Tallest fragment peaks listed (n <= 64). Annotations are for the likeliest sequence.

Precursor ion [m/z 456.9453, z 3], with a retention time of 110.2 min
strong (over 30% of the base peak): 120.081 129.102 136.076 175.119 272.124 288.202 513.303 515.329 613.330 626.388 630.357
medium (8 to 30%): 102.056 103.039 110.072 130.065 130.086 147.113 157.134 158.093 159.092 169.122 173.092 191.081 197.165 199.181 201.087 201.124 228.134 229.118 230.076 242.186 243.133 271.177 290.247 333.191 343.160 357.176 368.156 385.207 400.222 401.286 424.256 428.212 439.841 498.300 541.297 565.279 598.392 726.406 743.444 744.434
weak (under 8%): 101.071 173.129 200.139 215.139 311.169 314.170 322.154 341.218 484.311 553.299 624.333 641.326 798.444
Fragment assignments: y1 175.119 | y2 288.202 | y3 401.286 | y4 515.329 | y5 630.357 | y6 743.444 | b2 242.186 | b5 513.303 | b6 626.388 | y1-NH3 158.093 | y2-NH3 271.177 | y4-NH3 498.300 | y5-NH3 613.330 | b4-H2O 424.256 | a6 598.392 | internal AEA 272.124 | internal EAL 314.170 | internal NLI 341.218 | internal LDN 343.160 | internal AEAL 385.207 | internal KAEA 400.222 | Imm-E 102.056
Sequence: LKAEALLDNLIR [0.98]
Mods: none
Elemental formula: C61H109N17O18
Theoretical neutral mass: 1367.8136 Da
Error: +0.3 ppm
Cleavages seen: 8 of 11

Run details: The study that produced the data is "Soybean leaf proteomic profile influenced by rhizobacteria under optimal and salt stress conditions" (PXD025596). Source species: Glycine max. The sample: material: leaf; setting: growth chamber, vermiculite; time: 28 days after planting. Enzyme used for proteolysis: trypsin. Measured on Q Exactive HF.